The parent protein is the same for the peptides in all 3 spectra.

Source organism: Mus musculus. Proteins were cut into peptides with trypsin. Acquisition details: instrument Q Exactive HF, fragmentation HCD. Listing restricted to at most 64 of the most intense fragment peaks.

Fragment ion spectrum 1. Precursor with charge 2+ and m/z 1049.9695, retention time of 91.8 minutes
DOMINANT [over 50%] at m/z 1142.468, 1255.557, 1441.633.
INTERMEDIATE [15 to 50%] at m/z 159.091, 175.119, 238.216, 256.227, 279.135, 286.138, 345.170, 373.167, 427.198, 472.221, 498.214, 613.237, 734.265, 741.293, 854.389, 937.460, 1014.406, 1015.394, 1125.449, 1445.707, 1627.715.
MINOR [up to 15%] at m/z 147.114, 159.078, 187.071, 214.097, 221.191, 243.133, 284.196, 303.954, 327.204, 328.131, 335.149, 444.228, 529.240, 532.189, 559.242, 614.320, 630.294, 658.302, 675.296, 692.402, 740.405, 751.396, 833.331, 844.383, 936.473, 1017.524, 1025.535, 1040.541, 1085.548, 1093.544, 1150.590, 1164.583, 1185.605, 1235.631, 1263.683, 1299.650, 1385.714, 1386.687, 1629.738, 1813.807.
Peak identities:
mz,ion
175.119,y1
335.149,y2
498.214,y3
613.237,y4
741.293,y5
854.389,y6
1014.406,y7
1142.468,y8
1255.557,y9
1441.633,y10
1627.715,y11
1813.807,y12
187.071,b2
286.138,b3
472.221,b4
658.302,b5
844.383,b6
1125.449,y8-NH3
159.078,a2
345.170,int(WW-CO)
373.167,int(WW)
559.242,int(WWW)
159.091,imm(W)
Rank 1: DAVWWWLQC[Carbamidomethyl]IQDYC[Carbamidomethyl]R (confidence 0.99)

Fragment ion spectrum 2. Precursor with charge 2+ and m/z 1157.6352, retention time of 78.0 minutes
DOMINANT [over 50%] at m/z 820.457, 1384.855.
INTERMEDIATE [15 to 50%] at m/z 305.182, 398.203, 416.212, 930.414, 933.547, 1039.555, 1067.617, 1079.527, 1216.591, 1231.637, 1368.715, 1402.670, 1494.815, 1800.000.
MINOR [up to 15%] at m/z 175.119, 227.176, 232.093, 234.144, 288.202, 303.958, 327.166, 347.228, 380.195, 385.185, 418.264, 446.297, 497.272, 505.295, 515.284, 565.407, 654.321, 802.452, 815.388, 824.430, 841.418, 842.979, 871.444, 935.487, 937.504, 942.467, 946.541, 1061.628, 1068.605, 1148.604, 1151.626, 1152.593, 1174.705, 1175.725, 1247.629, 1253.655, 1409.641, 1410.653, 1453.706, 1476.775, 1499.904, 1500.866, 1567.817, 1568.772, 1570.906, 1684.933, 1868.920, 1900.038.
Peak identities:
mz,ion
234.144,y2
305.182,y3
418.264,y4
505.295,y5
820.457,y8
933.547,y9
1061.628,y10
1174.705,y11
1384.855,y13
1499.904,y14
1570.906,y15
1684.933,y16
842.979,y16^2+
1800.000,y17
232.093,b3
416.212,b5
515.284,b6
815.388,b9
930.414,b10
1253.655,b13
1494.815,b15
802.452,y8-H2O
327.166,b4-H2O
398.203,b5-H2O
497.272,b6-H2O
227.176,int(IL)
565.407,int(PILKI)
Rank 1: SGSLAVDNADPILKIPFASIASK (confidence 0.99)
Likely also present: YPIEHGIITNWDDM[Oxidation]EKIWHHTFYNELR (3+), giving y1 175.119, y2 288.202, y6 841.418, y7 942.467, y8 1079.527, y9 1216.591, y10 1402.670

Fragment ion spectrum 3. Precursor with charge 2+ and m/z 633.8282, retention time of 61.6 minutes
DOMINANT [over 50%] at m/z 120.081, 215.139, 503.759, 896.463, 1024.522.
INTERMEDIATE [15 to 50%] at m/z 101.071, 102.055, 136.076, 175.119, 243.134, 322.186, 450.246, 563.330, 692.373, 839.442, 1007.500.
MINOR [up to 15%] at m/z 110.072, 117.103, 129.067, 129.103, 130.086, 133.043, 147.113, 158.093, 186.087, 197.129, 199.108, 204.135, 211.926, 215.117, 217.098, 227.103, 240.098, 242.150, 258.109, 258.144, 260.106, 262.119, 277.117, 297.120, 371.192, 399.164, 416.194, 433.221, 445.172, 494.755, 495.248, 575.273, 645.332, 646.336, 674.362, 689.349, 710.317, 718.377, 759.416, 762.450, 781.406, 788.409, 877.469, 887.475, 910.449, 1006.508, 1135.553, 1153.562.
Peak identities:
mz,ion
175.119,y1
322.186,y2
450.246,y3
563.330,y4
692.373,y5
839.442,y6
896.463,y7
1024.522,y8
1153.562,y9
243.134,b2
371.192,b3
158.093,y1-NH3
433.221,y3-NH3
674.362,y5-H2O
1006.508,y8-H2O
1007.500,y8-NH3
503.759,y8-H2O^2+
1135.553,y9-H2O
215.139,a2
186.087,int(QG)
240.098,int(EQ-H2O)
242.150,int(LQ)
258.109,int(EQ)
277.117,int(FE)
101.071,imm(Q)
102.055,imm(E)
120.081,imm(F)
Rank 1: LEQGFELQFR (confidence 0.99)

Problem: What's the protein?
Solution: Glycogen debranching enzyme (Agl, F8VPN4).